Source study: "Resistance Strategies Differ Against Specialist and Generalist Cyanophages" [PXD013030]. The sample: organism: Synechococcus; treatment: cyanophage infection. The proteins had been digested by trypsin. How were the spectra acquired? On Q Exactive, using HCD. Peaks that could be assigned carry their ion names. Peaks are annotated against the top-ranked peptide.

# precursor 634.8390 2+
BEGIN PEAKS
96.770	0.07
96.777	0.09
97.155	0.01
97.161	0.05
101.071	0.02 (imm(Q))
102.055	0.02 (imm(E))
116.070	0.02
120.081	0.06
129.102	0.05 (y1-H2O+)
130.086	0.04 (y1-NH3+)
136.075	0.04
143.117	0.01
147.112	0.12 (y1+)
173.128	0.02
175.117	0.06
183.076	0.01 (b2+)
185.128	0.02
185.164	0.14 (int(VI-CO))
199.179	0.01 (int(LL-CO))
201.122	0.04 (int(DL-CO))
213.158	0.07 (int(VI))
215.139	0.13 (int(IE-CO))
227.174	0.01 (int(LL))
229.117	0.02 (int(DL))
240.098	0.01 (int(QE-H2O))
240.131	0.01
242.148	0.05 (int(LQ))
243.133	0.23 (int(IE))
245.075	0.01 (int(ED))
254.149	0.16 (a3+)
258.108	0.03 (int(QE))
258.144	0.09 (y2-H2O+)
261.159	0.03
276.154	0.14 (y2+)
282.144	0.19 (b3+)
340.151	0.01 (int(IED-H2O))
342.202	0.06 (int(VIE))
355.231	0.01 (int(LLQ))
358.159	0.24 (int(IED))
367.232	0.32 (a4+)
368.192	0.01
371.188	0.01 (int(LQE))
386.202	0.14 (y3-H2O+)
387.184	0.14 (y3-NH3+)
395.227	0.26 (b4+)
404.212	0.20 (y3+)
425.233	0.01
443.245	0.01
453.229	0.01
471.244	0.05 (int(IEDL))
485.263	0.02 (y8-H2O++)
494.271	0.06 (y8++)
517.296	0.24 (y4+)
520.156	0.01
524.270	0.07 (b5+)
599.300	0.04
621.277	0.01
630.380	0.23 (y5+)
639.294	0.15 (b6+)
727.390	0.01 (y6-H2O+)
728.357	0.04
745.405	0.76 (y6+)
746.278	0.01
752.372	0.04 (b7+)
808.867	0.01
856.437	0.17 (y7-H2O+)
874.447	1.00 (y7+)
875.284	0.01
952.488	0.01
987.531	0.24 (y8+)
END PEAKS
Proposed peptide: [-17.0265]-QAVIEDLLQEK
Reliability: 99%
Modified residues: cyclisation to pyroglutamate on the N-terminus; Formula: C56H93N13O20; Monoisotopic mass: 1267.6660 Da; Precursor error: -2.0 ppm; Share of listed intensity explained: 90%; Bonds covered: 9 of 10; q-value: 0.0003; Precursor neutral mass: 1267.663 Da; Order not shown by the fragments: Q1-A2